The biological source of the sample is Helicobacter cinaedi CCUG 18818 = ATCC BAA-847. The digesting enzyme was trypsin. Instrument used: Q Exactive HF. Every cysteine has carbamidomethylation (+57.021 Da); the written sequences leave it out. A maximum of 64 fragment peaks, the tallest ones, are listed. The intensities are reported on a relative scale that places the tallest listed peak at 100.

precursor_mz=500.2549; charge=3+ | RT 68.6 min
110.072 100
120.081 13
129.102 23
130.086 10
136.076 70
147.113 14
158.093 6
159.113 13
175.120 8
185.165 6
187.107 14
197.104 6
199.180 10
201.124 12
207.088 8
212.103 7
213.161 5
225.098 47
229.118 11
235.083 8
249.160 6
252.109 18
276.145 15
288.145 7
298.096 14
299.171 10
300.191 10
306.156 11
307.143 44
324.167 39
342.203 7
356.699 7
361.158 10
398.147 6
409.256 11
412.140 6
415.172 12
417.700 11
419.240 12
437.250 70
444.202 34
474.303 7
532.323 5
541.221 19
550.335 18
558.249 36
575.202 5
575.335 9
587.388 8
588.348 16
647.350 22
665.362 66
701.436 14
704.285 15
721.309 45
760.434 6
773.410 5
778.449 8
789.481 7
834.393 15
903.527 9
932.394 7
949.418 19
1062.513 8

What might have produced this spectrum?
HSVLLDLYNHCK
ID confidence: very high
Also possible: none

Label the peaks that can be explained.
147.11 (y1), 307.14 (y2), 444.20 (y3), 558.25 (y4), 721.31 (y5), 361.16 (y5^2), 834.39 (y6), 417.70 (y6^2), 949.42 (y7), 1062.51 (y8), 225.10 (b2), 324.17 (b3), 437.25 (b4), 550.34 (b5), 665.36 (b6), 778.45 (b7), 129.10 (y1-H2O), 130.09 (y1-NH3), 541.22 (y4-NH3), 704.29 (y5-NH3), 932.39 (y7-NH3), 207.09 (b2-H2O), 306.16 (b3-H2O), 419.24 (b4-H2O), 532.32 (b5-H2O), 647.35 (b6-H2O), 760.43 (b7-H2O), 197.10 (a2), 409.26 (a4), 159.11 (int. SV-CO), 185.17 (int. VL-CO), 187.11 (int. SV), 201.12 (int. LD-CO), 213.16 (int. VL), 229.12 (int. LD), 252.11 (int. NH), 298.10 (int. HC), 300.19 (int. SVL), 342.20 (int. LLD), 412.14 (int. NHC), 415.17 (int. YNH), 575.20 (int. YNHC), 110.07 (imm H), 136.08 (imm Y)

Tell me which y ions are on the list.
y1, y2, y3, y4, y5, y6, y7 and y8.

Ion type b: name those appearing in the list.
b2, b3, b4, b5, b6 and b7.

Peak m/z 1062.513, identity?
m/z 1062.513 is due to y8, that is, the last 8 residues (LDLYNHCK), charge 1+.

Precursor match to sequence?
The calculated m/z equals 500.2539; accordingly, the error equals +2.0 ppm.